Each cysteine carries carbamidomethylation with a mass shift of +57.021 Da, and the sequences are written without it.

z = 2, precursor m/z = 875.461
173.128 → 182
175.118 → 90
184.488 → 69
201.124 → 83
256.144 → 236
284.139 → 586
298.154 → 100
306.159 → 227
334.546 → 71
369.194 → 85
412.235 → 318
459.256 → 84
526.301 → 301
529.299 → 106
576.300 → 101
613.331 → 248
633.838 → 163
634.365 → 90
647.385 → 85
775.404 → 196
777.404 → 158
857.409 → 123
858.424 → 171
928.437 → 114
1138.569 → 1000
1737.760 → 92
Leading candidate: TVPWKPLAEDSPPGQK (high, 90%)
Chemical formula: C80H124N20O24 | Explained intensity: 67% | Bonds covered: 6 of 15 | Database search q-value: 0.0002 | From protein: GPI alpha-1,6-mannosyltransferase 2 (PIGV, Q9NUD9) | Species: Homo sapiens | Order taken from the database: T1-V2, P3-W4, P6-L7, A8-D10, P12-K16
Matched peaks:
- 526.301: y5
- 613.331: y6
- 928.437: y9
- 1138.569: y11
- 633.838: y12++
- 775.404: y14++
- 201.124: b2
- 173.128: a2
- 256.144: int(PW-CO)
- 284.139: int(PW)
- 412.235: int(PWK)

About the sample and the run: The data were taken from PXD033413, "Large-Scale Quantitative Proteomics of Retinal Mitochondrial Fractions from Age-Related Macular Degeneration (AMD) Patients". Origin (species): Homo sapiens. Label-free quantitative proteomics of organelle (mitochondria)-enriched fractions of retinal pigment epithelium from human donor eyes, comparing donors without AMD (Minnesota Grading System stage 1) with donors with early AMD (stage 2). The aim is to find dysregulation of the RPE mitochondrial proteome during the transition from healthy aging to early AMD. Digested with trypsin. Data were collected on Orbitrap Fusion Lumos.